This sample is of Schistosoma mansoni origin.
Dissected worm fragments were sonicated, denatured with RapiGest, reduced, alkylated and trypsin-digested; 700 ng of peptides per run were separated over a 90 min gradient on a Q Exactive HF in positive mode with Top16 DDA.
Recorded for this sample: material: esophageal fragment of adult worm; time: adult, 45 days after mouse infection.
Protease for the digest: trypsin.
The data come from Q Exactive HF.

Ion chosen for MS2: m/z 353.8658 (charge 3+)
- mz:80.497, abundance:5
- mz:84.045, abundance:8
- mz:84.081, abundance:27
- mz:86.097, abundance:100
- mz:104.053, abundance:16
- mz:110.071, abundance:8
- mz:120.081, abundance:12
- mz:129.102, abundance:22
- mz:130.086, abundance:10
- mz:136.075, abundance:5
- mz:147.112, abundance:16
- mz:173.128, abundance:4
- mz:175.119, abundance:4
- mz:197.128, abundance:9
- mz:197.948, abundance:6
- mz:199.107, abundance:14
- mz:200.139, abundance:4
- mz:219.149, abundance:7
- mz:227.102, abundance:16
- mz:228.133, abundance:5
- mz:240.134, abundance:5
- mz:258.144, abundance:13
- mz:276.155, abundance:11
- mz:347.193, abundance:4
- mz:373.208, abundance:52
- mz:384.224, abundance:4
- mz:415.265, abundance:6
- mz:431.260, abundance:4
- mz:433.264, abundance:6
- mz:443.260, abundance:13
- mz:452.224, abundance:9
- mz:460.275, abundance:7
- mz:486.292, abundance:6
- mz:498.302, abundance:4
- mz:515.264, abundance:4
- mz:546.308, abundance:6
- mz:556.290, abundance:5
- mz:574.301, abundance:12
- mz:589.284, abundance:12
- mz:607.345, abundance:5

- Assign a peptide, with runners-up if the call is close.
  1) SKGGIMIPEK [99%]

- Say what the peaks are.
  E-H2O immonium (84.045), K-NH3 immonium (84.081), L/I immonium (86.097), M immonium (104.053), y1-H2O (129.102), y1-NH3 (130.086), y1 (147.112), b2-NH3 (199.107), int. PE (227.102), int. GGI (228.133), y2-H2O (258.144), y2 (276.155), y3 (373.208), a5 (415.265), b5 (443.260), y4 (486.292), a6 (546.308), b6-H2O (556.290), b6 (574.301)

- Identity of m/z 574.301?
  The identity of the m/z 574.301 peak is b6: the first 6 residues (SKGGIM), charge 1+.

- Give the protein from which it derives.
  10 kDa heat shock protein, mitochondrial (G4VML2), residues 27 to 36.